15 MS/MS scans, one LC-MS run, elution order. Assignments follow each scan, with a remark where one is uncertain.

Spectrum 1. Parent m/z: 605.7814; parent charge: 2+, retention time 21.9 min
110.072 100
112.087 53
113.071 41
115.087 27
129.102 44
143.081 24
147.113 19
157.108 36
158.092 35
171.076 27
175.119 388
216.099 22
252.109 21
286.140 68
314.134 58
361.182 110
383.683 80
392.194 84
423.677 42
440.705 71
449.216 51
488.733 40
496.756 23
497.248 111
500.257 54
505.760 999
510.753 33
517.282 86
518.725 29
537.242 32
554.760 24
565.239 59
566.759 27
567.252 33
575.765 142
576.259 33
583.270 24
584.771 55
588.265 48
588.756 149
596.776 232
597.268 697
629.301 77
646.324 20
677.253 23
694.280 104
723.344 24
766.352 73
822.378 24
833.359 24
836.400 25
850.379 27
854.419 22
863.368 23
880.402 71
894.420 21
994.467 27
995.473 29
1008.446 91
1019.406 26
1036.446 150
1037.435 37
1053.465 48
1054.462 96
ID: [Formyl]-GDINHERGER
Match confidence: 0.85
Also possible: another sequence or form (prob. 0.15)
Labelled peaks: 110.072 (imm(H)) | 112.087 (imm(R-NH3)) | 157.108 (y1-H2O) | 158.092 (y1-NH3) | 175.119 (y1) | 252.109 (int NH) | 286.140 (a3) | 314.134 (b3) | 361.182 (y3) | 383.683 (y6-NH3^2+) | 392.194 (y6^2+) | 440.705 (y7-NH3^2+) | 449.216 (y7^2+) | 496.756 (y8-H2O^2+) | 497.248 (y8-NH3^2+) | 500.257 (y4-NH3) | 505.760 (y8^2+) | 517.282 (y4) | 518.725 (b9^2+) | 537.242 (a5) | 554.760 (y9-NH3^2+) | 565.239 (b5) | 596.776 (precursor-H2O^2+) | 597.268 (precursor-NH3^2+) | 629.301 (y5-NH3) | 646.324 (y5) | 677.253 (b6-NH3) | 694.280 (b6) | 766.352 (y6-NH3) | 833.359 (b7-NH3) | 850.379 (b7) | 880.402 (y7-NH3) | 1008.446 (a9) | 1019.406 (b9-NH3) | 1036.446 (b9)

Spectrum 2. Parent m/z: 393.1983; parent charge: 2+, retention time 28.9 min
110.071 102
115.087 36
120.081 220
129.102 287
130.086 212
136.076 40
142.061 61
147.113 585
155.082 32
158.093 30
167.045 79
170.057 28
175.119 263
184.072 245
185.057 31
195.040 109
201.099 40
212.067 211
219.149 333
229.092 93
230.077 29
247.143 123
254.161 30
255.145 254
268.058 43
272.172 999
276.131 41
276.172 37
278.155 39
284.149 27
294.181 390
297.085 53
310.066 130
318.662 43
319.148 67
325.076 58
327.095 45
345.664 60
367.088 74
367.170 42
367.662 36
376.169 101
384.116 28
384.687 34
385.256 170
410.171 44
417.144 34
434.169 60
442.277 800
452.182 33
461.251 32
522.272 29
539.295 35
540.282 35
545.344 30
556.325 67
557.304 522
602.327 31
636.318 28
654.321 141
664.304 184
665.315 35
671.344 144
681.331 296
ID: NNN[Deamidated]GLPR
Match confidence: 0.99
Also possible: none close
Labelled peaks: 158.093 (y1-NH3) | 175.119 (y1) | 201.099 (a2) | 212.067 (b2-NH3) | 229.092 (b2) | 230.077 (int NN[Deamidated]) | 254.161 (y2-H2O) | 255.145 (y2-NH3) | 272.172 (y2) | 327.095 (b3-NH3) | 384.116 (b4-NH3) | 384.687 (precursor-NH3^2+) | 385.256 (y3) | 442.277 (y4) | 540.282 (y5-NH3) | 557.304 (y5) | 654.321 (y6-NH3) | 671.344 (y6)

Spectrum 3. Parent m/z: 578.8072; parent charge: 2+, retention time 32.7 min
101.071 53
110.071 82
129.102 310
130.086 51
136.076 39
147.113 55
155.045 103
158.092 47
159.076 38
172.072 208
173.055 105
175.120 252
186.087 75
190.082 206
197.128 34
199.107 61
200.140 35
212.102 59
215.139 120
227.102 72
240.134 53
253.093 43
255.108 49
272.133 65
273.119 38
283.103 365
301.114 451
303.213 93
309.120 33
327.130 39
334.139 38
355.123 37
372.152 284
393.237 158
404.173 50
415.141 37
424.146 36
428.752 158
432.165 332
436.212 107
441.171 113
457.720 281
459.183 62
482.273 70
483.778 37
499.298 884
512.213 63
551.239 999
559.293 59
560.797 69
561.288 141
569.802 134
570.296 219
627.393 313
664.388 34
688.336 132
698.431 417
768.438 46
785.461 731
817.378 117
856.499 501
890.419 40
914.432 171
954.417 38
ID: [Formyl]-SGQASAKPNLR
Match confidence: 0.85
Also possible: another sequence or form (prob. 0.15)
Labelled peaks: 101.071 (imm(Q)) | 155.045 (b2-H2O) | 158.092 (y1-NH3) | 159.076 (int AS) | 173.055 (b2) | 175.120 (y1) | 186.087 (int GQ) | 200.140 (int AK) | 212.102 (int PN) | 273.119 (a3) | 283.103 (b3-H2O) | 301.114 (b3) | 355.123 (b4-NH3) | 372.152 (b4) | 393.237 (y7^2+) | 428.752 (y8^2+) | 441.171 (b5-H2O) | 459.183 (b5) | 482.273 (y4-NH3) | 483.778 (y9-H2O^2+) | 499.298 (y4) | 512.213 (b6-H2O) | 569.802 (precursor-H2O^2+) | 570.296 (precursor-NH3^2+) | 627.393 (y5) | 698.431 (y6) | 768.438 (y7-NH3) | 785.461 (y7) | 856.499 (y8)

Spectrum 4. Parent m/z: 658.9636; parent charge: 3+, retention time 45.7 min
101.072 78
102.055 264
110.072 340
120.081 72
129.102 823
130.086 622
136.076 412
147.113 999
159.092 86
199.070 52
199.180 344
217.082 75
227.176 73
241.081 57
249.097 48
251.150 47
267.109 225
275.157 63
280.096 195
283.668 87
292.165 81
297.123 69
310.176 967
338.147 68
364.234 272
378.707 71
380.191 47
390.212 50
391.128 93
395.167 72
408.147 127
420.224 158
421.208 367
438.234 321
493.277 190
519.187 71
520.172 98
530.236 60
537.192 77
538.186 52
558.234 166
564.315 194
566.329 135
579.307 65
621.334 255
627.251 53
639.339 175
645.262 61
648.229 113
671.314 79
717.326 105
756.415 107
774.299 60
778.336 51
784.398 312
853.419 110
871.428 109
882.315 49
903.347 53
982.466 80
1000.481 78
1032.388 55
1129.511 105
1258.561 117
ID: IIHEAGYSEEEC[Trioxidation]KQYK
Match confidence: 0.90
Also possible: none close
Labelled peaks: 101.072 (imm(Q)) | 102.055 (imm(E)) | 110.072 (imm(H)) | 129.102 (y1-H2O) | 130.086 (y1-NH3) | 136.076 (imm(Y)) | 147.113 (y1) | 199.070 (int SE-H2O) | 199.180 (a2) | 217.082 (int SE) | 227.176 (b2) | 249.097 (int HE-H2O) | 251.150 (int IH) | 267.109 (int HE) | 275.157 (y4-NH3^2+) | 280.096 (int C[Trioxidation]K) | 283.668 (y4^2+) | 292.165 (y2-H2O) | 310.176 (y2) | 338.147 (int HEA) | 364.234 (b3) | 380.191 (int IHE) | 395.167 (int HEAG) | 420.224 (y3-H2O) | 421.208 (y3-NH3) | 438.234 (y3) | 493.277 (b4) | 564.315 (b5) | 566.329 (y4) | 621.334 (b6) | 717.326 (y5) | 784.398 (b7) | 853.419 (b8-H2O) | 871.428 (b8) | 982.466 (b9-H2O) | 1000.481 (b9) | 1129.511 (b10) | 1258.561 (b11)

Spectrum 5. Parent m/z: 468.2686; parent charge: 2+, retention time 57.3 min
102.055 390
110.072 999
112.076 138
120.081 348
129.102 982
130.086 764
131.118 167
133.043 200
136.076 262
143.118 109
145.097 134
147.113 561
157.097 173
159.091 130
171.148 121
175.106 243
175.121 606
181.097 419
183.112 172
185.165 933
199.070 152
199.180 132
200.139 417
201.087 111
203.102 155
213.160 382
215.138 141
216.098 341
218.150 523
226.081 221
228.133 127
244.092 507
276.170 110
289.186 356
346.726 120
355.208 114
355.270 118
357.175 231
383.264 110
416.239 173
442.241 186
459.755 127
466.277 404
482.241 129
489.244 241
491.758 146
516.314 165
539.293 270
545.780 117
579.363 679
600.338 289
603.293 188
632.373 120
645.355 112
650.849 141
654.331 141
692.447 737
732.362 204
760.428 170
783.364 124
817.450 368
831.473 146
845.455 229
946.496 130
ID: [Formyl]-GASLIYRK
Match confidence: 0.45
Also possible: [Formyl]-GASLLYRK (prob. 0.45)
Labelled peaks (top candidate): 129.102 (y1-H2O) | 130.086 (y1-NH3) | 136.076 (imm(Y)) | 147.113 (y1) | 216.098 (a3) | 226.081 (b3-H2O) | 244.092 (b3) | 346.726 (y5^2+) | 357.175 (b4) | 459.755 (precursor-NH3^2+) | 466.277 (y3) | 579.363 (y4) | 692.447 (y5)

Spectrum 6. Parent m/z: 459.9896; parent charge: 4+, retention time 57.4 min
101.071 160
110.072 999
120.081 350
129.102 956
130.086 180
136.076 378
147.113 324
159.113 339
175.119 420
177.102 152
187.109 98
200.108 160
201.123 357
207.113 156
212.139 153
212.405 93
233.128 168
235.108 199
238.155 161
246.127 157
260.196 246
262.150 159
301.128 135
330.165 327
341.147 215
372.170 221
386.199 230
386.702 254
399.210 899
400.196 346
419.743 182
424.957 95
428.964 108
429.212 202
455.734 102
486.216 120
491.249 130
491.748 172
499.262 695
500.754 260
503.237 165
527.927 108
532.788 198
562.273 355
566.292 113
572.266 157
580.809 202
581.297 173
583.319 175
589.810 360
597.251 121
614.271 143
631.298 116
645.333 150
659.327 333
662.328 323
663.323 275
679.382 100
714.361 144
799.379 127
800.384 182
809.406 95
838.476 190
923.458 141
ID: [Formyl]-VKTDRPLPENPYHSR
Match confidence: 0.85
Also possible: another sequence or form (prob. 0.15)
Labelled peaks: 110.072 (imm(H)) | 136.076 (imm(Y)) | 175.119 (y1) | 200.108 (y3^2+) | 238.155 (b2-H2O) | 262.150 (y2) | 330.165 (y5^2+) | 341.147 (int PEN) | 399.210 (y3) | 419.743 (b7^2+) | 455.734 (precursor-NH3^4+) | 527.927 (y13^3+) | 532.788 (b9^2+) | 562.273 (y4) | 580.809 (b10-H2O^2+) | 581.297 (b10-NH3^2+) | 589.810 (b10^2+) | 659.327 (y5) | 838.476 (b7)

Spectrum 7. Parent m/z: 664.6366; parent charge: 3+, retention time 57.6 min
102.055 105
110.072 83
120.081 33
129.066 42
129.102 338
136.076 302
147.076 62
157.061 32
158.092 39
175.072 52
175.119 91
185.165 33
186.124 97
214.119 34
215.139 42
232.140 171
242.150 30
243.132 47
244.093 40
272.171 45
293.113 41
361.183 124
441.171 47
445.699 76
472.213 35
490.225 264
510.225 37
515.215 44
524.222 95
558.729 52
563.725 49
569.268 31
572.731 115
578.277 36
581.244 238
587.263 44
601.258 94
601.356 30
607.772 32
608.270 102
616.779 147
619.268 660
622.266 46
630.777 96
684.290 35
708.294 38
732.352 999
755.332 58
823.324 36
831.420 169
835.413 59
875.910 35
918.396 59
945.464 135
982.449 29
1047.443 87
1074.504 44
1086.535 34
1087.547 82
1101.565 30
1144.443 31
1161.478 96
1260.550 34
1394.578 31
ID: SSEHKN[Deamidated]AYENVLEEEGR
Match confidence: 0.95
Also possible: none close
Labelled peaks: 102.055 (imm(E)) | 110.072 (imm(H)) | 136.076 (imm(Y)) | 147.076 (a2) | 157.061 (b2-H2O) | 158.092 (y1-NH3) | 175.072 (b2) | 175.119 (y1) | 186.124 (int NV-CO) | 214.119 (int NV) | 215.139 (int LE-CO) | 232.140 (y2) | 243.132 (int LE) | 244.093 (int EN) | 293.113 (int YE) | 361.183 (y3) | 441.171 (b4) | 472.213 (y4-H2O) | 490.225 (y4) | 515.215 (b9-H2O^2+) | 524.222 (b9^2+) | 569.268 (b5) | 572.731 (b10-NH3^2+) | 581.244 (b10^2+) | 601.258 (y5-H2O) | 619.268 (y5) | 622.266 (b11-NH3^2+) | 630.777 (b11^2+) | 684.290 (b6) | 732.352 (y6) | 755.332 (b7) | 831.420 (y7) | 918.396 (b8) | 945.464 (y8) | 1047.443 (b9) | 1074.504 (y9) | 1144.443 (b10-NH3) | 1161.478 (b10) | 1260.550 (b11)

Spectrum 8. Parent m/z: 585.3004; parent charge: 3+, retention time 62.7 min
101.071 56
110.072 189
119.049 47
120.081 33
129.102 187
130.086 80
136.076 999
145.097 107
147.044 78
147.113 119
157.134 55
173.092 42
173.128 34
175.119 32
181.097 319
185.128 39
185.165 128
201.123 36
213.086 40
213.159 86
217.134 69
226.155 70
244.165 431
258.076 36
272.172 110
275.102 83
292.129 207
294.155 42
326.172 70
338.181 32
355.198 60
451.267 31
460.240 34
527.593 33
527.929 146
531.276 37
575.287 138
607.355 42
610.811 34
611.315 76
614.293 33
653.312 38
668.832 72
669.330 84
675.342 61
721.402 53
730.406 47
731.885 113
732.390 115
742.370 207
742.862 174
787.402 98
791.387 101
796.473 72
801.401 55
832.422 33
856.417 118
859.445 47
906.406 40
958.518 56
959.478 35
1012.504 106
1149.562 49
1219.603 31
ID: YQLSIHK[Formyl]NPNASEPK
Match confidence: 0.90
Also possible: none close
Labelled peaks: 101.071 (imm(Q)) | 110.072 (imm(H)) | 129.102 (y1-H2O) | 130.086 (y1-NH3) | 136.076 (imm(Y)) | 147.113 (y1) | 173.128 (int LS-CO) | 201.123 (int LS) | 226.155 (y2-H2O) | 244.165 (y2) | 275.102 (b2-NH3) | 292.129 (b2) | 294.155 (int HK[Formyl]) | 338.181 (int SIH) | 355.198 (y3-H2O) | 451.267 (int LSIH) | 460.240 (y4) | 531.276 (y5) | 575.287 (y10^2+) | 675.342 (y12^2+) | 731.885 (y13^2+) | 732.390 (y13^2+ isotope) | 742.370 (y7) | 787.402 (y14-NH3^2+) | 856.417 (y8) | 1149.562 (y10)

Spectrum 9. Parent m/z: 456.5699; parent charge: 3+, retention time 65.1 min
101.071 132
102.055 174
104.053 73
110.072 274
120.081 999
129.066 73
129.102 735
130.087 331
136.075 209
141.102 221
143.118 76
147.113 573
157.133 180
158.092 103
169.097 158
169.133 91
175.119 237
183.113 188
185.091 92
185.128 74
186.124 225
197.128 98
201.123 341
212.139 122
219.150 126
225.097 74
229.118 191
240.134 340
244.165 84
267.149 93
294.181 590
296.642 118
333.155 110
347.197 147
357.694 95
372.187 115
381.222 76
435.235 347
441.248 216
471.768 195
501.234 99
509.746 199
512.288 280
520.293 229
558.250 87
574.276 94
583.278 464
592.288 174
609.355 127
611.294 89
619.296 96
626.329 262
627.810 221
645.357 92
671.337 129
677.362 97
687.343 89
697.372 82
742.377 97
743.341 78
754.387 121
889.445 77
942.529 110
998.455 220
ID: IAK[Carbamidomethyl]DEGANAFFK
Match confidence: 0.70
Also possible: another sequence or form (prob. 0.30)
Labelled peaks: 101.071 (int GA-CO) | 102.055 (imm(E)) | 120.081 (imm(F)) | 129.066 (int GA) | 129.102 (y1-H2O) | 130.087 (y1-NH3) | 147.113 (y1) | 157.133 (a2) | 185.128 (b2) | 294.181 (y2) | 333.155 (int NAF) | 372.187 (int AK[Carbamidomethyl]D) | 441.248 (y3) | 512.288 (y4) | 583.278 (y10-H2O^2+) | 592.288 (y10^2+) | 611.294 (b11^2+) | 619.296 (y11-NH3^2+) | 626.329 (y5) | 627.810 (y11^2+) | 671.337 (b6) | 697.372 (y6) | 742.377 (b7) | 754.387 (y7) | 998.455 (y9)

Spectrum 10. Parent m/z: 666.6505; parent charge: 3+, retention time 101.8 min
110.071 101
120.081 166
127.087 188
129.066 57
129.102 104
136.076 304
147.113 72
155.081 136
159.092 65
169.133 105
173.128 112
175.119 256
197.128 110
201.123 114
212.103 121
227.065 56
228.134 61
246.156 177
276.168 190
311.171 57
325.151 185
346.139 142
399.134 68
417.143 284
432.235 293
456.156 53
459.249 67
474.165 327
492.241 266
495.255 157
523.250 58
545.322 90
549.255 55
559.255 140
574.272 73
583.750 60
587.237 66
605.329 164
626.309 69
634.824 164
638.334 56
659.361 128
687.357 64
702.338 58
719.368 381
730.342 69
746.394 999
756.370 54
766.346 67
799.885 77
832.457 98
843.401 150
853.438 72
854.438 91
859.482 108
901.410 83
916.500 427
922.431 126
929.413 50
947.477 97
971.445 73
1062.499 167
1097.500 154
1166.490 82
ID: GPGTSSGGLSIDDINLSETR with a sodium ion in place of a proton (+21.982 Da) (unlocalised)
Match confidence: 0.90
Also possible: none close
Labelled peaks: 127.087 (a2) | 155.081 (b2) | 175.119 (y1) | 212.103 (b3) | 228.134 (int GGL) | 276.168 (y2) | 492.241 (y4) | 605.329 (y5) | 702.338 (y6-NH3) | 719.368 (y6) | 756.370 (y14^2+) | 799.885 (y15^2+) | 832.457 (y7) | 843.401 (y16^2+) | 922.431 (y18^2+) | 947.477 (y8) | 1166.490 (b13)

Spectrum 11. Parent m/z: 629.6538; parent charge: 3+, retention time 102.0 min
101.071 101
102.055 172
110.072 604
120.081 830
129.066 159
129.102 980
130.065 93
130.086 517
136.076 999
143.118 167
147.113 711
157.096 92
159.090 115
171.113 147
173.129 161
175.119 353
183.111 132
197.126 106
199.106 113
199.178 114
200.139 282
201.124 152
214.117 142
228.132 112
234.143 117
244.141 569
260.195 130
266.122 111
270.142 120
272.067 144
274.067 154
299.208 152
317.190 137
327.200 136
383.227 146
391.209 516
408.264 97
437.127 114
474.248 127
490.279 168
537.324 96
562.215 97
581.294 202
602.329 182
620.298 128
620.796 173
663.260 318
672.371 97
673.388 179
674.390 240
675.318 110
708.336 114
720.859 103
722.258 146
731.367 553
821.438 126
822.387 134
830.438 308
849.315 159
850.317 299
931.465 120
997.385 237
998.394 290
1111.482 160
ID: GVGIISEGNETVED[Carbamidomethyl]IAAR
Match confidence: 0.35
Also possible: another sequence or form (prob. 0.65)
Labelled peaks: 102.055 (imm(E)) | 129.102 (a2) | 157.096 (b2) | 175.119 (y1) | 214.117 (b3) | 299.208 (a4) | 317.190 (y3) | 327.200 (b4) | 602.329 (y5) | 731.367 (y6) | 830.438 (y7)

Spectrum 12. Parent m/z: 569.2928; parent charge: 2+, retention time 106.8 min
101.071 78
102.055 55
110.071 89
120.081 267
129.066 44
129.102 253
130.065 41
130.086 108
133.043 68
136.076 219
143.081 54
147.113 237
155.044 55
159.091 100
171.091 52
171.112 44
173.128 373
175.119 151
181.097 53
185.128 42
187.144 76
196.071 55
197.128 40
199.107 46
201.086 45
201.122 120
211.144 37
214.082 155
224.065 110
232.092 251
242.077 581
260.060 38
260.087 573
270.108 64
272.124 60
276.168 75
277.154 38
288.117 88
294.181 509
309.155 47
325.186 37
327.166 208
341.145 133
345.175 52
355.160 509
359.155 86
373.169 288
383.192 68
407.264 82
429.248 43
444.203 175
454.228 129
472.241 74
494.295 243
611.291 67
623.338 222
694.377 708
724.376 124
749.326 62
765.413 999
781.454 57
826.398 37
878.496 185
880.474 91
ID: [Formyl]-SGSLAAESIFK
Match confidence: 0.90
Also possible: none close
Labelled peaks: 102.055 (imm(E)) | 120.081 (imm(F)) | 129.102 (y1-H2O) | 130.086 (y1-NH3) | 143.081 (int AA) | 147.113 (y1) | 155.044 (b2-H2O) | 173.128 (int SL-CO) | 185.128 (int LA) | 201.086 (int AE) | 201.122 (int SL) | 232.092 (a3) | 242.077 (b3-H2O) | 260.087 (b3) | 270.108 (int AES-H2O) | 272.124 (int AAE) | 276.168 (y2-H2O) | 277.154 (y2-NH3) | 288.117 (int AES) | 294.181 (y2) | 345.175 (a4) | 355.160 (b4-H2O) | 359.155 (int AAES) | 373.169 (b4) | 407.264 (y3) | 444.203 (b5) | 494.295 (y4) | 623.338 (y5) | 694.377 (y6) | 765.413 (y7) | 826.398 (b9-H2O) | 878.496 (y8)

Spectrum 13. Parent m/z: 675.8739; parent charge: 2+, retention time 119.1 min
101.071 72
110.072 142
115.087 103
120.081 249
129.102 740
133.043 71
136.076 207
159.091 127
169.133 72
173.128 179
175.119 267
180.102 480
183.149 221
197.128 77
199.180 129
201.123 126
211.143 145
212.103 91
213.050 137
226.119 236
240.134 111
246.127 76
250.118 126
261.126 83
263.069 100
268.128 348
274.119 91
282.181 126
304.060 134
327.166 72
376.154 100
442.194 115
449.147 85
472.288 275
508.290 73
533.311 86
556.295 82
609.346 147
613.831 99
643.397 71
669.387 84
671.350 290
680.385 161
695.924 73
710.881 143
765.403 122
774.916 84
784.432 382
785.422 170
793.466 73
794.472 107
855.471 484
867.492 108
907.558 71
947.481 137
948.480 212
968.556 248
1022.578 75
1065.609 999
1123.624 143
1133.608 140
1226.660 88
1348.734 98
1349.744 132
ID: [Formyl]-EKPLALYVFSR
Match confidence: 0.55
Also possible: EK[Formyl]PLALYVFSR (prob. 0.35)
Labelled peaks (top candidate): 120.081 (imm(F)) | 136.076 (imm(Y)) | 175.119 (y1) | 268.128 (b2-H2O) | 282.181 (int PLA) | 508.290 (y4) | 533.311 (y9^2+) | 671.350 (y5) | 784.432 (y6) | 855.471 (y7) | 968.556 (y8) | 1065.609 (y9)

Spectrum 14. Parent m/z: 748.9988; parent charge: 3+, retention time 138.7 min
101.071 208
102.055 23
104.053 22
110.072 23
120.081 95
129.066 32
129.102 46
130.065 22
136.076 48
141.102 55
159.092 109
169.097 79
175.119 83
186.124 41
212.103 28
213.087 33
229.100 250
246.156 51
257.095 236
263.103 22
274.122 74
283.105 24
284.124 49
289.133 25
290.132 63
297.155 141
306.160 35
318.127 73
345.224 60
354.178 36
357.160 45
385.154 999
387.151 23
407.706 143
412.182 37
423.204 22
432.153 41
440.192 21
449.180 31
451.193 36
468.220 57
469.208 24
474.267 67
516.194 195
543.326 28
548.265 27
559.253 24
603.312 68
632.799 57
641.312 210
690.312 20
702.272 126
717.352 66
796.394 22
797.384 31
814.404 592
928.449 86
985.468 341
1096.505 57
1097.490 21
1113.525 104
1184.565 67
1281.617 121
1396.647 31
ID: C[Carbamidomethyl]IQ[Ammonia-loss]MWFDPAQGNPNEEVAR
Match confidence: 0.75
Also possible: another sequence or form (prob. 0.25)
Labelled peaks: 101.071 (imm(Q)) | 102.055 (imm(E)) | 104.053 (imm(M)) | 120.081 (imm(F)) | 141.102 (int PA-CO) | 159.092 (imm(W)) | 169.097 (int PA) | 175.119 (y1) | 212.103 (int NP) | 213.087 (int DP) | 246.156 (y2) | 263.103 (int FD) | 274.122 (b2) | 284.124 (int DPA) | 290.132 (int MW-CO) | 297.155 (int PAQ) | 318.127 (int MW) | 345.224 (y3) | 354.178 (int PAQG) | 357.160 (a3) | 385.154 (b3) | 407.706 (y7^2+) | 412.182 (int DPAQ) | 449.180 (int WFD) | 468.220 (int PAQGN) | 474.267 (y4) | 516.194 (b4) | 548.265 (y10-H2O^2+) | 603.312 (y5) | 632.799 (y12-NH3^2+) | 641.312 (y12^2+) | 690.312 (y13-NH3^2+) | 702.272 (b5) | 717.352 (y6) | 796.394 (y7-H2O) | 797.384 (y7-NH3) | 814.404 (y7) | 928.449 (y8) | 985.468 (y9) | 1096.505 (y10-NH3) | 1113.525 (y10) | 1184.565 (y11) | 1281.617 (y12) | 1396.647 (y13)

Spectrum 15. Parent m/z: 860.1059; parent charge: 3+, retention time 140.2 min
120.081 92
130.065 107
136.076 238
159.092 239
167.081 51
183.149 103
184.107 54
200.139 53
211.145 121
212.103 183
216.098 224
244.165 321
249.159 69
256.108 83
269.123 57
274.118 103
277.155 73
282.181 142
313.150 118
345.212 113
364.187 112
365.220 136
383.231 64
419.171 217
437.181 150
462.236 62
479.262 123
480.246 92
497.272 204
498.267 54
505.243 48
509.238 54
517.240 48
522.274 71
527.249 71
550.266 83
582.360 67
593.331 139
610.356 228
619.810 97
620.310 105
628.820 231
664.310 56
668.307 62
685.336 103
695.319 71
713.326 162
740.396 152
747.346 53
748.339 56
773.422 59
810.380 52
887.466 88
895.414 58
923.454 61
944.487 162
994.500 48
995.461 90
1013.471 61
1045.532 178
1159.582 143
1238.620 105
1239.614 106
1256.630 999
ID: WSYLYPLATNIPNTGFFTFTPK
Match confidence: 0.99
Also possible: none close
Labelled peaks: 120.081 (imm(F)) | 136.076 (imm(Y)) | 159.092 (imm(W)) | 183.149 (int PL-CO) | 184.107 (int PN-CO) | 211.145 (int PL) | 212.103 (int PN) | 216.098 (int TN) | 244.165 (y2) | 249.159 (int YL-CO) | 256.108 (b2-H2O) | 274.118 (b2) | 277.155 (int YL) | 282.181 (int PLA) | 313.150 (int PNT) | 345.212 (y3) | 364.187 (int SYL) | 383.231 (int PLAT) | 419.171 (b3-H2O) | 437.181 (b3) | 497.272 (int PLATN) | 517.240 (int PNTGF) | 522.274 (a4) | 527.249 (int SYLY) | 550.266 (b4) | 593.331 (y5) | 610.356 (int PLATNI) | 619.810 (y11-H2O^2+) | 620.310 (y11-NH3^2+) | 628.820 (y11^2+) | 664.310 (int PNTGFF) | 685.336 (a5) | 695.319 (b5-H2O) | 713.326 (b5) | 740.396 (y6) | 810.380 (b6) | 887.466 (y7) | 944.487 (y8) | 994.500 (b8) | 1045.532 (y9) | 1159.582 (y10) | 1238.620 (y11-H2O) | 1239.614 (y11-NH3) | 1256.630 (y11)

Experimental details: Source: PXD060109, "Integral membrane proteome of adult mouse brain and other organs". The specimen is from Mus musculus. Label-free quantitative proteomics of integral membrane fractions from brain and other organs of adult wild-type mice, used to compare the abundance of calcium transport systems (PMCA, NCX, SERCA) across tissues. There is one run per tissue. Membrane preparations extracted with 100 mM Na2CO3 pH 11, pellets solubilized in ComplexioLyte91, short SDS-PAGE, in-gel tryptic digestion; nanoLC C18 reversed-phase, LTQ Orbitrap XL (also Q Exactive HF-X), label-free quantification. Recorded for this sample: genotype: wild type; material: kidney; extract: integral membrane fraction (carbonate-extracted); time: adult. Enzyme used for proteolysis: trypsin.